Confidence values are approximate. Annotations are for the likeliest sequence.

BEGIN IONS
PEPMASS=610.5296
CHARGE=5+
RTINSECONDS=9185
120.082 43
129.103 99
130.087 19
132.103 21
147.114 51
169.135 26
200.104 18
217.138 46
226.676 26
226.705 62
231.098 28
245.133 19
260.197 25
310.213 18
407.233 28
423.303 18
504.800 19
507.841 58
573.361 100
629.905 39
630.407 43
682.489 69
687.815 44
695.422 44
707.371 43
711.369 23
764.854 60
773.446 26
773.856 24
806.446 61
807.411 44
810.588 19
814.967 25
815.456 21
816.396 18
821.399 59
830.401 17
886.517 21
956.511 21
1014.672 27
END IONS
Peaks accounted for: 147.11: y1, 260.20: y2, 682.49: y6, 810.59: y7, 1014.67: y9, 507.84: y9^2+, 573.36: y10^2+, 629.91: y11^2+, 695.42: y12^2+, 886.52: y16^2+, 773.45: y20^3+, 773.86: b13^2+, 830.40: b14^2+, 129.10: y1-H2O, 130.09: y1-NH3, 687.82: b11-H2O^2+, 764.85: b13-H2O^2+, 821.40: b14-H2O^2+, 231.10: a2, 217.14: int. LM-CO, 245.13: int. LM, 310.21: int. PLV, 120.08: imm(F), 630.41: y11^2+ isotope
Peptide call: EETEELKRFDDPGLMLMGFKPLVLLK
Posterior probability: 0.90
Close rivals: none
Modifications: none | Formula: C139H226N32O40S2 | Calculated monoisotopic mass: 3047.6076 Da | Backbone bonds with an ion: 11 of 25 | Protein: X-ray repair cross-complementing protein 6 (XRCC6, P12956) | Protein positions: 332-357 | Precursor neutral mass: 3047.612 Da

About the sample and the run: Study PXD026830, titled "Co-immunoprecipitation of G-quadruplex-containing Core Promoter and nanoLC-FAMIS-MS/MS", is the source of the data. The material is from Homo sapiens. The sample: strain: HEK293T; material: nuclear extract; extract: pull-down with biotinylated G4-containing core promoter DNA; treatment: vehicle (DMSO). Proteins were cut into peptides with trypsin. Peptides were fragmented with HCD and the spectra were recorded on Orbitrap Exploris 480.